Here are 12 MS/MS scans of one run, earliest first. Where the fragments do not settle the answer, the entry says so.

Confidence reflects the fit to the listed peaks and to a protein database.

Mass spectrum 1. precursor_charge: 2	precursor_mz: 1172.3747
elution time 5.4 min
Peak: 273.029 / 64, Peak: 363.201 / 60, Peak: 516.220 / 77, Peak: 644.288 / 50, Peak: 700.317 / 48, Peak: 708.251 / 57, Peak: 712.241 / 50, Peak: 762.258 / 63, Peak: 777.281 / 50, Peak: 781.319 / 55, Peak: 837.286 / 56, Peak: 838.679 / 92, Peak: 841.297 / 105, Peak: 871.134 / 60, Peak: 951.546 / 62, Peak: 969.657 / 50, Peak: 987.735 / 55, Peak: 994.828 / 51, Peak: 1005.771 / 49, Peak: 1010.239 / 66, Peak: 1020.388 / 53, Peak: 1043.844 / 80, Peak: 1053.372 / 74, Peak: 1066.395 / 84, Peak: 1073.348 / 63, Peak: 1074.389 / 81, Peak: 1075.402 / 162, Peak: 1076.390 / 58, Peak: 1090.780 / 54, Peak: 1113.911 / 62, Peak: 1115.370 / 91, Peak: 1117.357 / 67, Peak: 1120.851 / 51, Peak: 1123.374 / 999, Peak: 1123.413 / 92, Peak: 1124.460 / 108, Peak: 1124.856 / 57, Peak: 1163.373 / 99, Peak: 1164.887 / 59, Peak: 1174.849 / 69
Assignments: y3 +TSR 363.20; y7 781.32; b7 712.24; b8 +E 841.30; y10-NH3 1117.36; y18-H3PO4++ 994.83; precursor-H3PO4++ 1123.37; precursor-H2O++ 1163.37
Sequences that fit:
  AEGHSDDES[+79.9663]DSEGS[+79.9663]DSESTSR - 15%
  AEGHSDDES[+79.9663]DSEGSDSES[+79.9663]TSR - 10%
  AEGHSDDES[+79.9663]DSEGSDS[+79.9663]ESTSR - 10%
  AEGHSDDESDS[+79.9663]EGS[+79.9663]DSESTSR - 10%
Too few site-determining ions to place the modification firmly.

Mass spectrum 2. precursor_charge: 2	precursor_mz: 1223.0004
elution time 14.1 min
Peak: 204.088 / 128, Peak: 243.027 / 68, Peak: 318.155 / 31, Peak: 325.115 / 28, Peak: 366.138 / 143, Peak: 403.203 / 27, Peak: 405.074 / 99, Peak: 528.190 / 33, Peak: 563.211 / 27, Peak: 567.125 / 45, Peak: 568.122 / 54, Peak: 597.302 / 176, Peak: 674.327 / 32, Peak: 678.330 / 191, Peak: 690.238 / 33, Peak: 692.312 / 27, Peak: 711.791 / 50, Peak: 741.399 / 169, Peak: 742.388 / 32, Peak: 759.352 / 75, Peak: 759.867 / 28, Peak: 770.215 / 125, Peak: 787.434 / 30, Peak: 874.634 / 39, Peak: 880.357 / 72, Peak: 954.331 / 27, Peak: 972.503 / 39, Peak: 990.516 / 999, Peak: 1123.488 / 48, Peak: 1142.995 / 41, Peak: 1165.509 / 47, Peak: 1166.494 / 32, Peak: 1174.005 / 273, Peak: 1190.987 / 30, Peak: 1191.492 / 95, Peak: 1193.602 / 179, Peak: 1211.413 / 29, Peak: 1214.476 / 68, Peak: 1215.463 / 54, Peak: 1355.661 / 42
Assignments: y3 +NNR 403.20; y6 +PQL 741.40; y10 1123.49; b5 563.21; precursor-H3PO4++ 1174.01; precursor-NH3++ 1214.48
Sequences that fit:
  GM[+15.9949]KDDKEEEEDGTGS[+79.9663]PQLNNR - 55%

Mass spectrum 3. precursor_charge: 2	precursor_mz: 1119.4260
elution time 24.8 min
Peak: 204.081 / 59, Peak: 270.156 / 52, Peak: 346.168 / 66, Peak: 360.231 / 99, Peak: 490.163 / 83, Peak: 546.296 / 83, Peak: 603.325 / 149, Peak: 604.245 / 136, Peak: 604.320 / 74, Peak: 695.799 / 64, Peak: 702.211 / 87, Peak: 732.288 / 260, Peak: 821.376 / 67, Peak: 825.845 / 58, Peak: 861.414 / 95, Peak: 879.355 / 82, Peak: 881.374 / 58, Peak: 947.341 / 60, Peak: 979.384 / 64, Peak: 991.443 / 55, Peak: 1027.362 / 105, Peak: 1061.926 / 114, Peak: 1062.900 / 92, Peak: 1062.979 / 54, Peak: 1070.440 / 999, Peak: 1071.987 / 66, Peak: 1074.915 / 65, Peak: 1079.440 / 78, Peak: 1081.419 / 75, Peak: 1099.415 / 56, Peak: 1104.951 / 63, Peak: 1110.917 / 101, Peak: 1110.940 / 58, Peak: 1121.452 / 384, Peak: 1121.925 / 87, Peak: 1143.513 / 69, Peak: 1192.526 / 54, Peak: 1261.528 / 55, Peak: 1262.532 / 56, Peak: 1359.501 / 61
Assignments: y3 +GRK 360.23; y5 +EG 546.30; y6 +G 603.33; y8 +EE 861.41; y11 +DSE 1192.53; y12 +S[+79.9663] 1359.50; y16++ 947.34; y17++ +C[+57.0215] 1027.36; y18++ +A 1062.90; b6 732.29; b7 +F 879.36; y12-H3PO4 1261.53; precursor-H3PO4++ 1070.44; precursor-NH3++ 1110.92; internal AC[+57.0215]EE 490.16; y12-H3PO4 M+1 1262.53
Sequences that fit:
  IAC[+57.0215]EEEFS[+79.9663]DSEEEGEGGRK - 50%
  IAC[+57.0215]EEEFSDS[+79.9663]EEEGEGGRK - 50%
Too few site-determining ions to place the modification firmly.
Source protein: Histone deacetylase 1 (HDAC1, Q13547)

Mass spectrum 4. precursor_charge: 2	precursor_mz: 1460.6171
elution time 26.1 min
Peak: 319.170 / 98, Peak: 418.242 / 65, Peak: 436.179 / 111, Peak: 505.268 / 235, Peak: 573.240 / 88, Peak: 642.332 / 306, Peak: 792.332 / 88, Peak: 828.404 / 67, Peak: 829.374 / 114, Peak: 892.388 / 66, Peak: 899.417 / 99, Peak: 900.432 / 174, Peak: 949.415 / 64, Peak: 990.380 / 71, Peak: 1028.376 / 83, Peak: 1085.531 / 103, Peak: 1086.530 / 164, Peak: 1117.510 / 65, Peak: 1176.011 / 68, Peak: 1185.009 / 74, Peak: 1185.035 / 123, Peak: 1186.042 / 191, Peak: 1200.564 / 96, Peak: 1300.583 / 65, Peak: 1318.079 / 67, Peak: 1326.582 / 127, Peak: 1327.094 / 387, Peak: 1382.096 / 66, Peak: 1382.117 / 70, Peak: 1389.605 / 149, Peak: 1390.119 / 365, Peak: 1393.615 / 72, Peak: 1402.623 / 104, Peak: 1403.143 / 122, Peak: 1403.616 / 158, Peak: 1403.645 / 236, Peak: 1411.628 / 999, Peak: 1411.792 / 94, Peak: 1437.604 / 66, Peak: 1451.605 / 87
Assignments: y3 +SGR 319.17; y4 +V 418.24; y5 +S 505.27; y6 +H 642.33; y8 +GE 828.40; y9 +A 899.42; y11 +SV 1085.53; y12 +D 1200.56; y26++ 1185.04; y29++ +PAD 1326.58; y26-H2O++ 1176.01; y29-NH3++ 1318.08; b9-H3PO4 792.33; b11-H2O 1028.38; precursor-H3PO4++ 1411.63; precursor-H2O++ 1451.61; y29++ M+1 1327.09
Sequences that fit:
  TS[+79.9663]PADHGGSVGSESGGSAVDSVAGEHSVSGR - 75%
  T[+79.9663]SPADHGGSVGSESGGSAVDSVAGEHSVSGR - 5%
Too few site-determining ions to place the modification firmly.

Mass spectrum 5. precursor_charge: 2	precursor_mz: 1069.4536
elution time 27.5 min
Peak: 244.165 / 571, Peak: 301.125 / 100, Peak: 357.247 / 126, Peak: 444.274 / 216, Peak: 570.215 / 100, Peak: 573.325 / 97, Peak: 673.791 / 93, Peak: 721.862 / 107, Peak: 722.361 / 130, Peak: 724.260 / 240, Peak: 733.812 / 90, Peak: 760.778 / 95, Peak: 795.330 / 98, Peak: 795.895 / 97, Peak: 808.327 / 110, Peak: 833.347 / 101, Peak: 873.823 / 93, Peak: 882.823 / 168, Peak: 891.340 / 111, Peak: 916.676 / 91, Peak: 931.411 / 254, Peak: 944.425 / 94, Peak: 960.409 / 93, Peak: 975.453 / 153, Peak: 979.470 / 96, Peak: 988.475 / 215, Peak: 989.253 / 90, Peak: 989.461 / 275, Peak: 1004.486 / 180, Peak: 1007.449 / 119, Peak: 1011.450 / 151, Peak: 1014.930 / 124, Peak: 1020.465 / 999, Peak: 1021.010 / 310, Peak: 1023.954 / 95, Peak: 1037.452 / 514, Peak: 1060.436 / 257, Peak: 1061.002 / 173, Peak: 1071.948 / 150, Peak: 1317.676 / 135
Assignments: y2 +PK 244.17; y3 +L 357.25; y4 +S 444.27; y5 +E 573.33; y9 1004.49; y17++ 931.41; b16++ 891.34; y13-NH3++ 733.81; y14-H3PO4++ 721.86; b7-H3PO4 724.26; b16-NH3++ 882.82; precursor-H3PO4++ 1020.47; precursor-CH4SO++ 1037.45; precursor-H2O++ 1060.44; y14-H3PO4++ M+1 722.36
Sequences that fit:
  M[+15.9949]ESSFGS[+79.9663]PSKQESSESLPK - 70%
  M[+15.9949]ESSFGSPS[+79.9663]KQESSESLPK - 10%
Too few site-determining ions to place the modification firmly.

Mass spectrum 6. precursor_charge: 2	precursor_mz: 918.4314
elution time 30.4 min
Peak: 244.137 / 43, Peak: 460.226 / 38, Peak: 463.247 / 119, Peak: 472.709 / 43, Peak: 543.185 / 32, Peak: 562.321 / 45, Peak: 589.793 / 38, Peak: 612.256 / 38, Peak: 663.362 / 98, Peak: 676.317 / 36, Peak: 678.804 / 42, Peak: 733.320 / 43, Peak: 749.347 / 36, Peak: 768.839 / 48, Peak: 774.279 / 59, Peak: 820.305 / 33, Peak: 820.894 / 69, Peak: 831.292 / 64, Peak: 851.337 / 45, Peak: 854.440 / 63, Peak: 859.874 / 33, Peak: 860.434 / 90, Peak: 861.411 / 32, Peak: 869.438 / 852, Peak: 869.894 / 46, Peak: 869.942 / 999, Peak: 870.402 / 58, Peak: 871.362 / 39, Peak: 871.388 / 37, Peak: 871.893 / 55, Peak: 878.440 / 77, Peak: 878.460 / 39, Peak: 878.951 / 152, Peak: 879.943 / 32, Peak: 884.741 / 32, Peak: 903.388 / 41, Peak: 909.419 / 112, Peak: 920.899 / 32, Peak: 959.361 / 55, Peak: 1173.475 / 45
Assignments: y5 463.25; y6 +V 562.32; y7 +T 663.36; b2 +RS 244.14; b6 774.28; b7 +G 831.29; b8 +Q 959.36; b10 +TL 1173.48; b4-H3PO4 460.23; b6-H3PO4 676.32; b7-H3PO4 733.32; b12-NH3++ 678.80; precursor-H3PO4++ 869.44; precursor-H2O++ 909.42; precursor-H3PO4++ M+1 869.94
Sequences that fit:
  RSS[+79.9663]FSEGQTLTVTSGAK - 55%
  RSSFS[+79.9663]EGQTLTVTSGAK - 25%
  RS[+79.9663]SFSEGQTLTVTSGAK - 20%
Too few site-determining ions to place the modification firmly.
Source protein: Run domain Beclin-1-interacting and cysteine-rich domain-containing protein (RUBCN, Q92622)

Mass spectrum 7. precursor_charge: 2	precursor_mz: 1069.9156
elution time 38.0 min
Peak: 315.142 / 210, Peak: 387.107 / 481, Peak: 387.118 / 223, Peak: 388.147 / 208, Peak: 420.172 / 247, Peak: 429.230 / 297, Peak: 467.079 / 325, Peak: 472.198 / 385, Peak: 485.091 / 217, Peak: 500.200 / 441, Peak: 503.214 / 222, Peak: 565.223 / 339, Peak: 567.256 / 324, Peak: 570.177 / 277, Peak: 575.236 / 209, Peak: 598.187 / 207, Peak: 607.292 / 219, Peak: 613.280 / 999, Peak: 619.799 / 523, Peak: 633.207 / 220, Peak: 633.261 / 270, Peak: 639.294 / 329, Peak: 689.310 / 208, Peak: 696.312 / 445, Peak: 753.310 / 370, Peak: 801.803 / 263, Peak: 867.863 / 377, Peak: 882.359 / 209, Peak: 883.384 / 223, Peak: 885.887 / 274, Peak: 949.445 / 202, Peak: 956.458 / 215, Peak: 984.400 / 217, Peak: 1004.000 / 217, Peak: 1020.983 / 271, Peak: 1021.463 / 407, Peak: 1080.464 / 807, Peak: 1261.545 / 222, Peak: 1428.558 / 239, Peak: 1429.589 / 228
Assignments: y5 567.26; y7 +DA 753.31; y8 +E 882.36; y10 +PT 1080.46; y13 +TC[+57.0215]S 1428.56; b4 485.09; y11-H2O++ 575.24; b4-H3PO4 387.12; b4-H2O 467.08; b5-H3PO4 500.20; b6-H3PO4 613.28; internal SDLL 429.23
Sequences that fit:
  S[+79.9663]DSDLLTC[+57.0215]SPTEDATM[+15.9949]GSR - 80%
  SDS[+79.9663]DLLTC[+57.0215]SPTEDATM[+15.9949]GSR - 10%
Too few site-determining ions to place the modification firmly.
Source protein: Ankyrin repeat and SAM domain-containing protein 1A (ANKS1A, Q92625)

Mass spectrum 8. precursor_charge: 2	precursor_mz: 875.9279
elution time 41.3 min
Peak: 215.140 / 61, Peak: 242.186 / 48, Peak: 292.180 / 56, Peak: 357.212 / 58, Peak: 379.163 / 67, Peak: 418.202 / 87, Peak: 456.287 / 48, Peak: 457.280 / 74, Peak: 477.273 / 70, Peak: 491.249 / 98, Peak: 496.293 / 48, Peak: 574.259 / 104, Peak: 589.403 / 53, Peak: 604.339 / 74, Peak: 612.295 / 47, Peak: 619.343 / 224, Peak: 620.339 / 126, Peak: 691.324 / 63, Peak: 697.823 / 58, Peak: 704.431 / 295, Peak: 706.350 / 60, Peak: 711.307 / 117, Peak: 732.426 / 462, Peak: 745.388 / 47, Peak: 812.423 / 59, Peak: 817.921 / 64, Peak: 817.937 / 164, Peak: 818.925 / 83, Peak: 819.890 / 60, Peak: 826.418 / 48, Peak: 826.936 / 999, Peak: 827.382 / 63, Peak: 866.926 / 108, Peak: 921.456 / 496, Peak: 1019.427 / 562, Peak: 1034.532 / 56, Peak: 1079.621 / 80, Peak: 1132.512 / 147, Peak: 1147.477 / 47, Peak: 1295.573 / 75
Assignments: y3 +QDR 418.20; y8 1019.43; y9 +L 1132.51; y10 +Y 1295.57; y11++ +V 697.82; b2 +KI 242.19; b3 +D 357.21; b5 +VY 619.34; b6 +L 732.43; b9 +PLH 1079.62; y5-H3PO4 574.26; y8-H3PO4 921.46; y9-H3PO4 1034.53; y12-H3PO4++ 706.35; a6 704.43; precursor-H3PO4++ 826.94; precursor-H2O++ 866.93; internal IDVY 491.25
Sequences that fit:
  KIDVYLPLHS[+79.9663]SQDR - 50%
  KIDVYLPLHSS[+79.9663]QDR - 50%
Too few site-determining ions to place the modification firmly.
Source protein: Target of rapamycin complex 2 subunit MAPKAP1 (MAPKAP1, Q9BPZ7)

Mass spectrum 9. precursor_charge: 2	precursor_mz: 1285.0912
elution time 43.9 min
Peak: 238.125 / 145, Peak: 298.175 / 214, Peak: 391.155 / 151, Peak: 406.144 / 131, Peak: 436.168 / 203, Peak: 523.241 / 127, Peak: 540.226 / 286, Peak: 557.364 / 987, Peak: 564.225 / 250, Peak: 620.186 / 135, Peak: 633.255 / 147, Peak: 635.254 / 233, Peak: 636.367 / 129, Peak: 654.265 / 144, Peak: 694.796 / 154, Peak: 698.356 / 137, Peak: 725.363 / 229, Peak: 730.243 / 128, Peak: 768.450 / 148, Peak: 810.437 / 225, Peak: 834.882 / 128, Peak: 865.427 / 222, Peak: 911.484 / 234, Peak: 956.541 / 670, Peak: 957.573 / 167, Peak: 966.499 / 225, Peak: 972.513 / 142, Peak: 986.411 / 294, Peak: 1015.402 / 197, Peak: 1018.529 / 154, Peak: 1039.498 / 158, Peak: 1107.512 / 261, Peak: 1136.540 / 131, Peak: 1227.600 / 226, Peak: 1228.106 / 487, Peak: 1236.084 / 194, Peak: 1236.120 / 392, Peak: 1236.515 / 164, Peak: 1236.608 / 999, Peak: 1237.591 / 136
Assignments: y5 557.36; b5 436.17; y8-H3PO4 768.45; y10-H3PO4 956.54; y11-NH3 1136.54; y20-H3PO4++ 1018.53; b7-H2O 633.26; precursor-H3PO4++ 1236.12; internal PSL 298.18
Sequences that fit:
  SSSSSSQPEHSAMLVSTAAS[+79.9663]PSLIK - 55%

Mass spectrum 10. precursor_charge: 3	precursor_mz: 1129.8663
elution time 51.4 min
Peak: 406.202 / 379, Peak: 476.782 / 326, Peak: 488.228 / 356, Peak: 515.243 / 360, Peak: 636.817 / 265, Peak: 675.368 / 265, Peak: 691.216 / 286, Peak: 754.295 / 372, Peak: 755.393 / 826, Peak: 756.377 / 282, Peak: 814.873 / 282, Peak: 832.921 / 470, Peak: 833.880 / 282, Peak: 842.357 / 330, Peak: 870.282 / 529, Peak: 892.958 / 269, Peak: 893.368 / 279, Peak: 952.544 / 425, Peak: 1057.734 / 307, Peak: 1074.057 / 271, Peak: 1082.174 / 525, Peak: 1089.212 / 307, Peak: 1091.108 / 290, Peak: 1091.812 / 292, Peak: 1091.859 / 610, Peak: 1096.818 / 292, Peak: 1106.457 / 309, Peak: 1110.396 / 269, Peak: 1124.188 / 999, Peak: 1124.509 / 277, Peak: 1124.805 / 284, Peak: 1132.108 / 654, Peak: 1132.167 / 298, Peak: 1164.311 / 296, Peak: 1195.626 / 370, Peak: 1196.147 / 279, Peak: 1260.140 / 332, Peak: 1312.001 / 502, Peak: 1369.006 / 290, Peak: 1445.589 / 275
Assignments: y7 870.28; b5 515.24; b9 952.54; b21++ 1074.06; precursor-NH3+++ 1124.19
Sequences that fit:
  KSPSDVKPLPSPDTDVPLSSVEIENPETS[+79.9663]DQ - 40%
  KSPSDVKPLPSPDTDVPLSSVEIENPET[+79.9663]SDQ - 20%
Too few site-determining ions to place the modification firmly.

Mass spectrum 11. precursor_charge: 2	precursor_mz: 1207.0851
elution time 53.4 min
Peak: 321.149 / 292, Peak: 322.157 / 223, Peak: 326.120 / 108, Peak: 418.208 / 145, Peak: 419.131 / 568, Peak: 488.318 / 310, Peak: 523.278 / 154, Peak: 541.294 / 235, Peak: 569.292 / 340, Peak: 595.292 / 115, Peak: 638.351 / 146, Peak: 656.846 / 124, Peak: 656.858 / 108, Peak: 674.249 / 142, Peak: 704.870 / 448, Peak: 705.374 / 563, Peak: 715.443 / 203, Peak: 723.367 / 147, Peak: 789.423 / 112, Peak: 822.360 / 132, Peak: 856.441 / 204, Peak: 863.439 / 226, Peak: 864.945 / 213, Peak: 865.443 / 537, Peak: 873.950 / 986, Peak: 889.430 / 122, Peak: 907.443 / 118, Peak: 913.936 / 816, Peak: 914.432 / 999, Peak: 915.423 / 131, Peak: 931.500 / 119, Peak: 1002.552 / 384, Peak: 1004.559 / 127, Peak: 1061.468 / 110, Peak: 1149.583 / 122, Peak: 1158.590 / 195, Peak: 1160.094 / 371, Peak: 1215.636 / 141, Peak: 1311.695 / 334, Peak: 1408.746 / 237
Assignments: y4 488.32; y6 +QV 715.44; y9 +GTE 1002.55; y12 +PPD 1311.70; y13 +P 1408.75; y13++ 704.87; y17++ 913.94; y17-H3PO4++ 864.95; b6-H2O 569.29; b8-H2O 723.37; b10-H3PO4 907.44; internal PGPS[+79.9663] 419.13; y13++ M+1 705.37; y17++ M+1 914.43
Sequences that fit:
  GESLSLPGPS[+79.9663]PPPDGTEQVIISR - 40%
  GESLS[+79.9663]LPGPSPPPDGTEQVIISR - 40%
  GES[+79.9663]LSLPGPSPPPDGTEQVIISR - 5%
Too few site-determining ions to place the modification firmly.
Source protein: Protein Niban 1 (NIBAN1, Q9BZQ8)

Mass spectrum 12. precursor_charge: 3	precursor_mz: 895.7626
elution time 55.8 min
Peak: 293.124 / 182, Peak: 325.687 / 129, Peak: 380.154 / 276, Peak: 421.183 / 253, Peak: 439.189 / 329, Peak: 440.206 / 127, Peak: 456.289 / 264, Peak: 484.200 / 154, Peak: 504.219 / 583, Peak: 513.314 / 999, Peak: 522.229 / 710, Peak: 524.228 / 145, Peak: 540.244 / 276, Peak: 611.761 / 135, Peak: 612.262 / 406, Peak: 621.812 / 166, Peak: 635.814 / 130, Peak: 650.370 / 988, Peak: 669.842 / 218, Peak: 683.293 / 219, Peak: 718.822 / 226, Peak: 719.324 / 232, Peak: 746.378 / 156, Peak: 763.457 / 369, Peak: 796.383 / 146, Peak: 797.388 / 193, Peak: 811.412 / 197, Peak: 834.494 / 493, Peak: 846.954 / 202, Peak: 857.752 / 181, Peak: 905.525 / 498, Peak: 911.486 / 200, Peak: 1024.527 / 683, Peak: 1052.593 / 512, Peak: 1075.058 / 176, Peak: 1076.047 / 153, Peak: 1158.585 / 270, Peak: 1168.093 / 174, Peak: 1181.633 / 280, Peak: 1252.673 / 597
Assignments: y4 456.29; y5 +G 513.31; y6 +H 650.37; y6++ 325.69; y7 +L 763.46; y8 +A 834.49; y9 +A 905.53; y10 +F 1052.59; y11 +E 1181.63; y12 +A 1252.67; y17++ 846.95; y18++ +E 911.49; y20++ +PE 1024.53; y21++ +T 1075.06; y23-H2O++ 1158.59; b5-H3PO4 439.19; b6-H3PO4 540.24; internal PEEGA 484.20; internal PEEGAQ 612.26
Sequences that fit:
  SS[+79.9663]PGQTPEEGAQALAEFAALHGPALR - 80%
  S[+79.9663]SPGQTPEEGAQALAEFAALHGPALR - 10%
  SSPGQT[+79.9663]PEEGAQALAEFAALHGPALR - 10%
Too few site-determining ions to place the modification firmly.
Source protein: Tubulin--tyrosine ligase-like protein 12 (TTLL12, Q14166)

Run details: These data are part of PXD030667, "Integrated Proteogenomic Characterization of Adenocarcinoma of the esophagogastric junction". organism=Homo sapiens. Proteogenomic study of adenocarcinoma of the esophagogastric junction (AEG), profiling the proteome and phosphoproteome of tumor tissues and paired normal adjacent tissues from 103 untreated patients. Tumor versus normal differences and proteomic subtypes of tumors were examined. Proteolytic enzyme: trypsin. Instrument: autoflex.